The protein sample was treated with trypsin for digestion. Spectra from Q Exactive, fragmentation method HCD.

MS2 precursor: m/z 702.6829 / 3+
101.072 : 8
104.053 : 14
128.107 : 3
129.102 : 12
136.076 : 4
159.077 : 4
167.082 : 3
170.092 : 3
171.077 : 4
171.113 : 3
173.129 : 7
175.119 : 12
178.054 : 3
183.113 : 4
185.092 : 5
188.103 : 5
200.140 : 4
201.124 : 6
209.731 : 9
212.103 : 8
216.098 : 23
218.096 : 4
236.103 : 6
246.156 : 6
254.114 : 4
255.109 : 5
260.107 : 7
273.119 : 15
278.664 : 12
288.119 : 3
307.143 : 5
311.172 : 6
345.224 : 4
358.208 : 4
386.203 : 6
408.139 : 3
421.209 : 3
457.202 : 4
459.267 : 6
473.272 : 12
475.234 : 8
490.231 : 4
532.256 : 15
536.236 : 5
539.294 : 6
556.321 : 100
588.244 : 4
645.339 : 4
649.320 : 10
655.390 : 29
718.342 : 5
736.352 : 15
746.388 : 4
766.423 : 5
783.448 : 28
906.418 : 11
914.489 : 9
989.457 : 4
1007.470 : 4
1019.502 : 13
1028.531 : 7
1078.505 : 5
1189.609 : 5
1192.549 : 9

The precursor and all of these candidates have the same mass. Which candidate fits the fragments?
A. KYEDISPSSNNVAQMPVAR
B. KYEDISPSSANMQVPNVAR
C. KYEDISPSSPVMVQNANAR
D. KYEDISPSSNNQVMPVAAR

B, sequence KYEDISPSSANMQVPNVAR. For the b and y ions, the match counts are 9 for A, 17 for B, 8 for C and 8 for D.

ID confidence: near certain
Fragment annotation: 175.119 [y1 +R], 246.156 [y2 +A], 345.224 [y3 +V], 459.267 [y4 +N], 556.321 [y5 +P], 278.664 [y5^2], 655.390 [y6 +V], 783.448 [y7 +Q], 914.489 [y8 +M], 1028.531 [y9 +N], 421.209 [b3 +KYE], 536.236 [b4 +D], 649.320 [b5 +I], 736.352 [b6 +S], 1007.470 [b9 +PSS], 1078.505 [b10 +A], 1192.549 [b11 +N], 539.294 [y5-NH3], 766.423 [y7-NH3], 260.107 [b4-NH3^2], 718.342 [b6-H2O], 159.077 [int SA], 167.082 [int SP-H2O], 171.113 [int VA], 173.129 [int IS-CO], 183.113 [int IS-H2O], 185.092 [int SP], 201.124 [int IS], 212.103 [int PN], 255.109 [int SAN-H2O], 273.119 [int SAN], 311.172 [int VPN], 408.139 [int YED], 457.202 [int PSSAN], 588.244 [int PSSANM], 101.072 [Imm-Q], 104.053 [Imm-M], 136.076 [Imm-Y]